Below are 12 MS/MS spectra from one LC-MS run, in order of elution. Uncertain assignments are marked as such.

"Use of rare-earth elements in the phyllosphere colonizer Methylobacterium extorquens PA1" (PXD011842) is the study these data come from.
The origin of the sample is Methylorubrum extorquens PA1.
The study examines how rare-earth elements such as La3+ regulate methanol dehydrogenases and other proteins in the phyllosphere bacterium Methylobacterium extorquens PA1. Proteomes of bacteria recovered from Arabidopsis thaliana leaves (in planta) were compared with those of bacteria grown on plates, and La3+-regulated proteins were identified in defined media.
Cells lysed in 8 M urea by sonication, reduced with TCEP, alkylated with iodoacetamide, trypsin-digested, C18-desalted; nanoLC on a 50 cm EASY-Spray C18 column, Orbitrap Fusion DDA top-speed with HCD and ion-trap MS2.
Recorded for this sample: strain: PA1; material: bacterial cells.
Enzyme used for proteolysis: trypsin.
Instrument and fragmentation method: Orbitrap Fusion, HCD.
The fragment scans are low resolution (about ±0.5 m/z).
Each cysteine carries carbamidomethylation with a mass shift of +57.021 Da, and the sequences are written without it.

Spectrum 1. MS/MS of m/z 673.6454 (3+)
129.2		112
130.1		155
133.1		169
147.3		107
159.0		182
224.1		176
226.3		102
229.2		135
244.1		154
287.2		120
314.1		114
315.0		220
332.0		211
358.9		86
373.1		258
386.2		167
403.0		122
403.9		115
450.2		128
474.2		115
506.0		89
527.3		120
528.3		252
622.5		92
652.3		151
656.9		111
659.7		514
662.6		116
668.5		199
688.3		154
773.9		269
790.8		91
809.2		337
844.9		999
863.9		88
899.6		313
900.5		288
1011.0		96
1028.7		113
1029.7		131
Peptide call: [Carbamyl]-CKAAGNCWEPKPGFPEK
Match probability: 0.30
Also possible: CK[Carbamyl]AAGNCWEPKPGFPEK (0.05)
These differ only in where the modification sits.
Labelled peaks, assuming the first:
* 809.2 = y14 2+
* 899.6 = y8
* 373.1 = y3
* 315.0 = b2-NH3
* 332.0 = b2
* 159.0 = Imm-W
* 130.1 = y1-NH3
* 450.2 = y8 2+
* 403.0 = b3 or b7 2+
* 474.2 = b4
* 314.1 = b2-H2O or b6-H2O 2+
* 147.3 = y1

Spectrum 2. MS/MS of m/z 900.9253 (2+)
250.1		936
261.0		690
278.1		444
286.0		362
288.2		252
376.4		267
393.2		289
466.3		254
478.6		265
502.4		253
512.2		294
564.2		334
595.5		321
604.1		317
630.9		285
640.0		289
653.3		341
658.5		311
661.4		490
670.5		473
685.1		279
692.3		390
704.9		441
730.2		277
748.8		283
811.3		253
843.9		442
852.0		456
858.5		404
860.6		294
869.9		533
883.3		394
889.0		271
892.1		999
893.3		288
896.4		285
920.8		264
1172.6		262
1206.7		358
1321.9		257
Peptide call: NYDSN[Deamidated]NFSDLKQINK
Match probability: 0.95
Mods: deamidation on N5
Error: +1.9 ppm
Matched intensity: 45%
Labelled peaks:
* 892.1 = p-H2O 2+
* 250.1 = a2
* 261.0 = y2 or b2-NH3
* 661.4 = y11 2+
* 278.1 = b2
* 843.9 = y14 2+
* 704.9 = y12 2+
* 858.5 = y7
* 692.3 = b6-NH3
* 1206.7 = y10
* 604.1 = y10 2+
* 393.2 = b3
* 1321.9 = y11
* 502.4 = y4

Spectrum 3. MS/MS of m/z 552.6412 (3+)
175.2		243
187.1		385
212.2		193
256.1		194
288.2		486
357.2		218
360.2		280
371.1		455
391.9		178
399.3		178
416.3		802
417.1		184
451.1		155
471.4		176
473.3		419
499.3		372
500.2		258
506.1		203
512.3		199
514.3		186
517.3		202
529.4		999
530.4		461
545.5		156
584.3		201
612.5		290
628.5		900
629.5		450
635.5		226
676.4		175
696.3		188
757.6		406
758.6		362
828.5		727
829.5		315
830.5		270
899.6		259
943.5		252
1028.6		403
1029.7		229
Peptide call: RVN[Deamidated]QLTDAEVLQIR
Match probability: 0.85
Also possible: RVNQ[Deamidated]LTDAEVLQIR (0.15)
These differ only in where the modification sits.
Mods: deamidation on N3
Error: +0.9 ppm
Matched intensity: 69%
Species: Methylorubrum extorquens
Labelled peaks, assuming the first:
* 529.4 = y4
* 628.5 = y5
* 416.3 = y3
* 828.5 = y7 or b7
* 288.2 = y2
* 530.4 = y4 13C
* 371.1 = b3
* 629.5 = y5 13C
* 757.6 = y6
* 1028.6 = b9
* 499.3 = b4
* 612.5 = b5
* 899.6 = b8
* 943.5 = y8
* 175.2 = y1
* 1029.7 = b9 13C
* 357.2 = b6 2+
* 506.1 = b9-H2O 2+ or b9-NH3 2+
* 584.3 = a5
* 256.1 = b2
* 696.3 = b6-NH3
* 399.3 = y3-NH3
* 471.4 = a4

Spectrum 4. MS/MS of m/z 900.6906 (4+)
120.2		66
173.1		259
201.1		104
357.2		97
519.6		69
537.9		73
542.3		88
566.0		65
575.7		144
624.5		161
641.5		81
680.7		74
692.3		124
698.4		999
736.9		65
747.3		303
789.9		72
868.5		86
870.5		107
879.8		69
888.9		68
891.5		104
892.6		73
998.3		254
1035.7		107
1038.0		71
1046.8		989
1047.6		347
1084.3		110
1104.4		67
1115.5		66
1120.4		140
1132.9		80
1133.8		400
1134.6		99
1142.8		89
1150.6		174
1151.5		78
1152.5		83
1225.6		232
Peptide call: TVMYASTHQMPLFPGSGATGERGDHDTIVNAPLK with an M+1 precursor
Match probability: 0.85
Mods: none
Matched intensity: 73%
Labelled peaks:
* 698.4 = y21 3+
* 1046.8 = y21 2+
* 1133.8 = y32 3+
* 747.3 = y22 3+
* 173.1 = a2
* 998.3 = y20 2+
* 1225.6 = y24 2+
* 1150.6 = b10
* 624.5 = b11 2+ or y6-NH3
* 575.7 = b10 2+
* 1120.4 = y22 2+
* 1035.7 = y30 3+
* 201.1 = b2
* 891.5 = b8
* 357.2 = y3
* 542.3 = y5
* 641.5 = y6
* 1151.5 = b10 13C
* 680.7 = b12 2+
* 892.6 = b8 13C
* 120.2 = Imm-F

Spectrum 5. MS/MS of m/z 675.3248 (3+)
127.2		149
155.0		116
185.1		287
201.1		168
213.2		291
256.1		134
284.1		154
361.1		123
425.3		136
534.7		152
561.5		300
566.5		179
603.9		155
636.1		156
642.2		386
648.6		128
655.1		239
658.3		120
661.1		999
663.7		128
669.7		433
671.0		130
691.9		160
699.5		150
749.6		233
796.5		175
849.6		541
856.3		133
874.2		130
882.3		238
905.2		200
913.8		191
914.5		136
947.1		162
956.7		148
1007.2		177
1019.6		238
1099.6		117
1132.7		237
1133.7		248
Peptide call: [Carbamyl]-GPEAEDHILYASHTVWR
Match probability: 0.65
Labelled peaks:
* 849.6 = y14 2+
* 669.7 = p-H2O 3+
* 642.2 = b6 or y16 3+
* 561.5 = y4
* 655.1 = b12-H2O 2+
* 1019.6 = y8
* 1132.7 = y9
* 749.6 = y12 2+
* 905.2 = y15-H2O 2+
* 913.8 = y15 2+
* 691.9 = y11 2+
* 856.3 = y7
* 663.7 = b12 2+
* 361.1 = y2

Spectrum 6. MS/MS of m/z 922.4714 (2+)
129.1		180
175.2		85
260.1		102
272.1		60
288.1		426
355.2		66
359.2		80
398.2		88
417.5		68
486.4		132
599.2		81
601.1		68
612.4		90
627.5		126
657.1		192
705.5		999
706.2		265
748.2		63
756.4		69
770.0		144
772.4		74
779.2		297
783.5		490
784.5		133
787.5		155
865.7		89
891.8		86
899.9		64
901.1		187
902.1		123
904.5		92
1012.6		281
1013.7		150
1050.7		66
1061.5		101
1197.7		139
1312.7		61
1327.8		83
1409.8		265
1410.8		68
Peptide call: TWFPN[Deamidated]GKNDPEVGLIR
Match probability: 0.98
Mods: deamidation on N5
Error: +1.0 ppm
Matched intensity: 62%
Labelled peaks:
* 705.5 = y13 2+
* 783.5 = y7
* 288.1 = b2
* 779.2 = y14 2+ or b14 2+
* 1012.6 = y9
* 1409.8 = y13
* 657.1 = y12 2+
* 1013.7 = y9 13C
* 770.0 = y14-H2O 2+ or b14-H2O 2+
* 1197.7 = y11
* 784.5 = y7 13C
* 260.1 = a2
* 1061.5 = b9
* 175.2 = y1
* 1410.8 = y13 13C
* 1312.7 = y12

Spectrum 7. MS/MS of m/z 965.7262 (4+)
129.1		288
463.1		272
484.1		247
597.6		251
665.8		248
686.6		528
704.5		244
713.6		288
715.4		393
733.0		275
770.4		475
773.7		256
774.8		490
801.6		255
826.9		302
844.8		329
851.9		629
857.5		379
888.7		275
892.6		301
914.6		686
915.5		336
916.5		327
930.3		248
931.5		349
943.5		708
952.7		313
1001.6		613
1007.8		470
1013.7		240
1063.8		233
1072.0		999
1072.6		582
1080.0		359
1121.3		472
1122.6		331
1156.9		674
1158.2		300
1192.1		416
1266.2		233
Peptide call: ASAQEQAASVEEQFAAVQETAATVDEITHSGAQISKR with an M+1 precursor
Match probability: 0.90
Mods: none
Matched intensity: 34%
Species: Methylorubrum extorquens
Labelled peaks:
* 1072.0 = y20 2+
* 914.6 = b18-H2O 2+
* 1156.9 = y22 2+
* 1072.6 = b11
* 686.6 = b7
* 1121.3 = y21 2+
* 1007.8 = y19 2+
* 1192.1 = y23 2+
* 892.6 = y17 2+
* 597.6 = b6-H2O

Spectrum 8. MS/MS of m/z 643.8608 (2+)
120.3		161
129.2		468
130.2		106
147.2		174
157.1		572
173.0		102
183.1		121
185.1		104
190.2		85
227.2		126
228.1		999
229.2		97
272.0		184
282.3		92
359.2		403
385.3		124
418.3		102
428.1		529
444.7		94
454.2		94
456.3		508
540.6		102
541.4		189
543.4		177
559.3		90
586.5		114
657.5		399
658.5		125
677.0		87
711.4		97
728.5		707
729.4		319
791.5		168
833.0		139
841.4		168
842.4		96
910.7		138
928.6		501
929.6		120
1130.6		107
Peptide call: [Carbamyl]-IAMSIANSPLVK
Match probability: 0.90
Mods: carbamylation on the N-terminus
Error: +0.5 ppm
Matched intensity: 75%
Species: Methylorubrum extorquens
Labelled peaks:
* 228.1 = b2
* 728.5 = y7
* 157.1 = b1
* 428.1 = b4-H2O
* 456.3 = y4
* 928.6 = y9
* 129.2 = a1
* 359.2 = b3 or y3
* 657.5 = y6
* 729.4 = y7 13C
* 541.4 = b5-H2O
* 543.4 = y5
* 147.2 = y1
* 841.4 = y8
* 658.5 = y6 13C
* 929.6 = y9 13C
* 1130.6 = y11
* 418.3 = a4
* 711.4 = y7-NH3
* 842.4 = y8 13C
* 559.3 = b5

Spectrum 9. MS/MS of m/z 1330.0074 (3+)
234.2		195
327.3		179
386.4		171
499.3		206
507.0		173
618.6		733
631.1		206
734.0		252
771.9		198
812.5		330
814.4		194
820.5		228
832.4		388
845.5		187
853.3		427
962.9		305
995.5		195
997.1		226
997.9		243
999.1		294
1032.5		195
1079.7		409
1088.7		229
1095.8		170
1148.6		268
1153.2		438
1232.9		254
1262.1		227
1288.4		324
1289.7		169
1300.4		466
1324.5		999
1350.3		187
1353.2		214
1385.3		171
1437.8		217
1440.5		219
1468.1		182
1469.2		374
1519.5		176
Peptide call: TTETGKTIGSDQDFVTELLQAEGVAAVHGSAFGLGPNLR with an M+1 precursor
Match probability: 0.50
Also possible: TTETGKTIGSDQ[Deamidated]DFVTELLQAEGVAAVHGSAFGLGPNLR (0.05)
The 1 Da shift has two readings: isotope or deamidation.
Labelled peaks, assuming the first:
* 1324.5 = y13
* 618.6 = b6
* 1153.2 = y23 2+
* 832.4 = b8
* 962.9 = b18 2+
* 734.0 = y15 2+
* 1088.7 = y11
* 499.3 = y4
* 1032.5 = y21 2+
* 814.4 = b8-H2O

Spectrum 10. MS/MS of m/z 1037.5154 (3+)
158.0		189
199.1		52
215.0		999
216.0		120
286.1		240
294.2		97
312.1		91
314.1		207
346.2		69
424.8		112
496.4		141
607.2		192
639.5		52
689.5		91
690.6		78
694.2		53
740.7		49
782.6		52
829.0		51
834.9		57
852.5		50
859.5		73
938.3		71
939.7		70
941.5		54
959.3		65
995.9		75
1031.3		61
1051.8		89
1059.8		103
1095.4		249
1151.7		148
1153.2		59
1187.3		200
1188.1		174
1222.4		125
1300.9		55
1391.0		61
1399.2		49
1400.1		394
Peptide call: [Carbamyl]-GGGVPTLIAIAQDASGNAHDLGLSYASANGGGR
Match probability: 0.40
Labelled peaks:
* 215.0 = b3
* 1095.4 = y23 2+
* 286.1 = a4
* 314.1 = b4
* 1187.3 = y25 2+
* 607.2 = b7-H2O
* 158.0 = b2
* 1151.7 = y24 2+
* 1222.4 = y13
* 1059.8 = y22 2+
* 689.5 = y8
* 995.9 = y21 2+
* 938.3 = y20 2+
* 346.2 = y4
* 852.5 = y9
* 1399.2 = y29 2+

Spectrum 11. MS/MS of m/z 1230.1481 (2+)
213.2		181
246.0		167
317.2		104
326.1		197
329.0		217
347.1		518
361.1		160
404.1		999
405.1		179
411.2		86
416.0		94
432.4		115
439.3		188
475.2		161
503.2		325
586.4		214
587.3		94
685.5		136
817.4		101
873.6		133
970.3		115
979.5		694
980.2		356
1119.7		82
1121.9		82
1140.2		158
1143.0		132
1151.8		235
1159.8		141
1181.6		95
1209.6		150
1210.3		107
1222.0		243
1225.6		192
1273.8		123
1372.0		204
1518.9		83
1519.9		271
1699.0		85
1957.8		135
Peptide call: [Carbamyl]-DMGGVPDLLFVIDTNKEQLAIK
Match probability: 0.40
Labelled peaks:
* 404.1 = b4
* 979.5 = y17 2+
* 347.1 = b3
* 503.2 = b5
* 1222.0 = p-NH3 2+
* 329.0 = b3-H2O
* 1372.0 = y12
* 405.1 = b4 13C
* 475.2 = a5
* 1159.8 = y10
* 970.3 = y17-H2O 2+
* 1518.9 = y13

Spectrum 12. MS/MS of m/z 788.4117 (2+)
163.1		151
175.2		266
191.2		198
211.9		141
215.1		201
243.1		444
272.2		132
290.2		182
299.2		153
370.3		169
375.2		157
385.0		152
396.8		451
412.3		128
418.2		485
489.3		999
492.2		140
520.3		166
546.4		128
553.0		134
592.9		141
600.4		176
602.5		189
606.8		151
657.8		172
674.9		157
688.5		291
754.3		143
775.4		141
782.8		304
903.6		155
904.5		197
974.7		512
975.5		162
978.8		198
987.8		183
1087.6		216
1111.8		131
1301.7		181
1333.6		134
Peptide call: [Carbamyl]-FINALAQSGIEVDR
Match probability: 0.90
Mods: carbamylation on the N-terminus
Error: +2.3 ppm
Matched intensity: 46%
Species: Methylorubrum extorquens
Labelled peaks:
* 489.3 = b4
* 974.7 = y9
* 418.2 = b3
* 688.5 = y6
* 175.2 = y1
* 1087.6 = y10
* 191.2 = b1
* 602.5 = b5
* 290.2 = y2
* 975.5 = y9 13C
* 903.6 = y8
* 163.1 = a1
* 775.4 = y7
* 272.2 = y2-H2O